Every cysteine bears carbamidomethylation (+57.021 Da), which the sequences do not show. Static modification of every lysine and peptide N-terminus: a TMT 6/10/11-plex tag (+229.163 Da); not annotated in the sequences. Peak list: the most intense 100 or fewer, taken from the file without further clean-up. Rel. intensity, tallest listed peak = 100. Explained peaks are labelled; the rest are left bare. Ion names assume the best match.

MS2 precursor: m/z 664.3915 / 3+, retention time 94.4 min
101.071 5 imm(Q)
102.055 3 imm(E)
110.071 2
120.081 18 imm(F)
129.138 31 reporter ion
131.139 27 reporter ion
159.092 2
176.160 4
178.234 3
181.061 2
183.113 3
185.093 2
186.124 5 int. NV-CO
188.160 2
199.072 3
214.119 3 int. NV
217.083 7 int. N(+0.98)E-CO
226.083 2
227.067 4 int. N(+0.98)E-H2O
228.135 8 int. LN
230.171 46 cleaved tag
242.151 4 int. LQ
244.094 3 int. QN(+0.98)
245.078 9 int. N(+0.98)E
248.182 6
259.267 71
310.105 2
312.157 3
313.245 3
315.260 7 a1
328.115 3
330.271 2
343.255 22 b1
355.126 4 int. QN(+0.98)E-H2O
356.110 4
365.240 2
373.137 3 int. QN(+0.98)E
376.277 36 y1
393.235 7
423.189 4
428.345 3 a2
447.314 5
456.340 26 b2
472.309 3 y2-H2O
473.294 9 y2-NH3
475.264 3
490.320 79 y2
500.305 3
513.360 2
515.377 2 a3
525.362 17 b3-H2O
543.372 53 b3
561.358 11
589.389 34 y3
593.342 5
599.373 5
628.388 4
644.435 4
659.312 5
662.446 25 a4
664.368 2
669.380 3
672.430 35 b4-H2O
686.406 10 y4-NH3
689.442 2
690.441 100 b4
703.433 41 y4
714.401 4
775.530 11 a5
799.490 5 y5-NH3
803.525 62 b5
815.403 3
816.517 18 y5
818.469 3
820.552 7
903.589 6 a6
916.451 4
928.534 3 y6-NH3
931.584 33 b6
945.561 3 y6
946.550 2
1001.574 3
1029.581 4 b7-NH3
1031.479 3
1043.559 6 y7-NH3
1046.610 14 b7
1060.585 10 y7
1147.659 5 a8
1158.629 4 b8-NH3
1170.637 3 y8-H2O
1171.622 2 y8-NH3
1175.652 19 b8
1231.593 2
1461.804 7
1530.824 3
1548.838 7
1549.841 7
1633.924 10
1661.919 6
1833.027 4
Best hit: LISFLQN(+0.98)ELNVNK
Est. probability: 99%
Could also be: none in contention
Precursor error: +1.1 ppm | Bond coverage: 12 of 12 | Organism: Bacillus subtilis | Precursor neutral mass: 1990.153 Da | Residues the ladder does not order: none

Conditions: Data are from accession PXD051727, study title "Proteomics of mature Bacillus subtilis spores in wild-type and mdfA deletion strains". The sample under study is from Bacillus subtilis PY79. Recorded for this sample: strain: PY79; material: mature spores; extract: high pH reversed-phase peptide fraction; fraction: 6. Proteins were proteolysed with trypsin. The mass spectrometer used for acquisition was Orbitrap Fusion.